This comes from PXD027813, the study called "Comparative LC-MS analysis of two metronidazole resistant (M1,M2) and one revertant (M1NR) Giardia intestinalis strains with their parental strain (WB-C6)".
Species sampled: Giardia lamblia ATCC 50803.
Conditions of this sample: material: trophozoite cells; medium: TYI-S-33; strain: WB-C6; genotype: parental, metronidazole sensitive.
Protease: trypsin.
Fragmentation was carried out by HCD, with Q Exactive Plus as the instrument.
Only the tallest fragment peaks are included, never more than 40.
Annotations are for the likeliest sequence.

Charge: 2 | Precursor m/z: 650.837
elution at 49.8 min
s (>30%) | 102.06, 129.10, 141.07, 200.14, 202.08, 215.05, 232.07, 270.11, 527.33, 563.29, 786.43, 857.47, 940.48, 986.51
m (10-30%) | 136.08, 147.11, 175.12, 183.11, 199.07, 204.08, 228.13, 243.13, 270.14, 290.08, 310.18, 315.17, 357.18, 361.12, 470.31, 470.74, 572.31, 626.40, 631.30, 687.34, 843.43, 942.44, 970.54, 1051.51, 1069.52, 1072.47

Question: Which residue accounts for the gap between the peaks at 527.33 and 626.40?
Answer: That is a gap of 99.07, so it matches valine (V) (residue mass 99.07).

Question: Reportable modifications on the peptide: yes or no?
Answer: Yes: carbamidomethylation on C6.

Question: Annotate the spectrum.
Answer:
| m/z | ion |
|---|---|
| 102.06 | E immonium |
| 175.12 | y1 |
| 202.08 | b2 |
| 315.17 | b3 |
| 357.18 | NIE internal |
| 361.12 | EAC[+57.0215] internal |
| 470.31 | y4 |
| 527.33 | y5 |
| 626.40 | y6 |
| 786.43 | y7 |
| 857.47 | y8 |
| 986.51 | y9 |

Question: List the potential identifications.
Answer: SNIEAC[+57.0215]VGPVVR - high, 99%